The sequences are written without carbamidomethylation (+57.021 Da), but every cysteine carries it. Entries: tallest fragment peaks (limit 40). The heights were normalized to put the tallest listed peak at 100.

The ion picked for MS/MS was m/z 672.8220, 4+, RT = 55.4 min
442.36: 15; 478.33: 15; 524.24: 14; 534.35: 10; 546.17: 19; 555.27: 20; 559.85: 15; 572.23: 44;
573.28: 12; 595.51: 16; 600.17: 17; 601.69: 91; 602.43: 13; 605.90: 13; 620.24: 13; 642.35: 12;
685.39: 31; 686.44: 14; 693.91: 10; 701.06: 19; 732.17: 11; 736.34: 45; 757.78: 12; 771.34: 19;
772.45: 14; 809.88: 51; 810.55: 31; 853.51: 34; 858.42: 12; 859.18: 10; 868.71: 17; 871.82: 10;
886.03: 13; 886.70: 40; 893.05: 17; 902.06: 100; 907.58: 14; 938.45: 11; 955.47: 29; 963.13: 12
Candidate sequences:
* KDVTGALSNPSFFNYGVESHEAYR - 90%
Modifications: none
Molecular formula: C120H174N32O39
Identified fragments:
ion	m/z
b6-NH3	555.27
b6	572.23
b6 isotope	573.28
y15+++	601.69
y10++	605.90
b7	685.39
b7 isotope	686.44
y12++	736.34
y13++	809.88
y14++	853.51
b9	886.70
y15++	902.06

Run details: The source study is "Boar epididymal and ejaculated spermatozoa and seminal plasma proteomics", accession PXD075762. Species sampled: Sus scrofa domesticus. Experimental condition: strain: Pietrain; material: epididymal spermatozoa; health: mature fertile; fraction: gel band 14; extract: SDS extraction, SDS-PAGE in-gel tryptic digest. The proteins underwent trypsin digestion. Data were collected with CID fragmentation on LTQ Orbitrap Velos. Fragment masses are of low resolution, good to about 0.5 m/z.